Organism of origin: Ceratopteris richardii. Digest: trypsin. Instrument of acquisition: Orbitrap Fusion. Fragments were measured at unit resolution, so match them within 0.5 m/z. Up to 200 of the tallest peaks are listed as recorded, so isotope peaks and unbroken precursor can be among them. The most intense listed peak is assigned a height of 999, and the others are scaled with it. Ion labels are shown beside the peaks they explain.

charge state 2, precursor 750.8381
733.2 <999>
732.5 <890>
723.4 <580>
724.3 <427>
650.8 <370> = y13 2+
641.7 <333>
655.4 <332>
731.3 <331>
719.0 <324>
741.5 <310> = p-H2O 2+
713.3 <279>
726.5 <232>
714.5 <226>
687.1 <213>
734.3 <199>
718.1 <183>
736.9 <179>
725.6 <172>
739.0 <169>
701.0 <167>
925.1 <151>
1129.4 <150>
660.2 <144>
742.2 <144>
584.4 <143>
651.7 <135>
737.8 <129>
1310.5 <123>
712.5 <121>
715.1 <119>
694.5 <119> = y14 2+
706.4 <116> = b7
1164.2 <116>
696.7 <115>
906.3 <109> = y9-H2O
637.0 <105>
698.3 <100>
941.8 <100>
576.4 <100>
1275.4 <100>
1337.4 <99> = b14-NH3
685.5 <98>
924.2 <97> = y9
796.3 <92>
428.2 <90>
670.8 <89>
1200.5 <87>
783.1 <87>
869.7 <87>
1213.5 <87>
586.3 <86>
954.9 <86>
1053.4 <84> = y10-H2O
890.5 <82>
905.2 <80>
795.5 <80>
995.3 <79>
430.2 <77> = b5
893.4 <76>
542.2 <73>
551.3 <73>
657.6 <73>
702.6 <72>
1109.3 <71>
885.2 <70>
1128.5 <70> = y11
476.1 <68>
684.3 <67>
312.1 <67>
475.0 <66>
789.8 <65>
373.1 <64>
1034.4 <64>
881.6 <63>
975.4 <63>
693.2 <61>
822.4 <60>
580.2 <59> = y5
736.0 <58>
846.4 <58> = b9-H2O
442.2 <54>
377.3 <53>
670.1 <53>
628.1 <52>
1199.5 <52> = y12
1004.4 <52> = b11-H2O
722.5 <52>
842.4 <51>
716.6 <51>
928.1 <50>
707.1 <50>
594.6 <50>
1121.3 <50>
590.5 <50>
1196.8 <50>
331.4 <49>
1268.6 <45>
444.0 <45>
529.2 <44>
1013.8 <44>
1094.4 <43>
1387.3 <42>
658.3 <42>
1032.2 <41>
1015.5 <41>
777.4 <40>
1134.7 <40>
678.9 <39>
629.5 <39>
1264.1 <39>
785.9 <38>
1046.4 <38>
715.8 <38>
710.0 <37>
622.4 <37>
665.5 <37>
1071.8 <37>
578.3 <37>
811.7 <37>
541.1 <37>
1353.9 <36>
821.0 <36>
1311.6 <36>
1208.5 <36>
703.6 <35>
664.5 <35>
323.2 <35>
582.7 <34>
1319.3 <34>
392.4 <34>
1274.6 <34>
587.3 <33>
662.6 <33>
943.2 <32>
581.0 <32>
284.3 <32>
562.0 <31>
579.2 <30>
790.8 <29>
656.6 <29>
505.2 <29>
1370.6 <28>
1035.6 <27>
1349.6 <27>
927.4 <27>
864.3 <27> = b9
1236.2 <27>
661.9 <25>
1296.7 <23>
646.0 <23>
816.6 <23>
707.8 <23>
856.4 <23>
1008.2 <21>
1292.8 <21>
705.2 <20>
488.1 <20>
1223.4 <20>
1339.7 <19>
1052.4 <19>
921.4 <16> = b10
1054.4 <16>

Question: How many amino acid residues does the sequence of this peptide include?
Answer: It has 15 residues.

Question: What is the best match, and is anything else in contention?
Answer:
  ISTAGM[Oxidation]EASGTSNMK [0.99]

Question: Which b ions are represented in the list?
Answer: b5, b7, b9 and b10.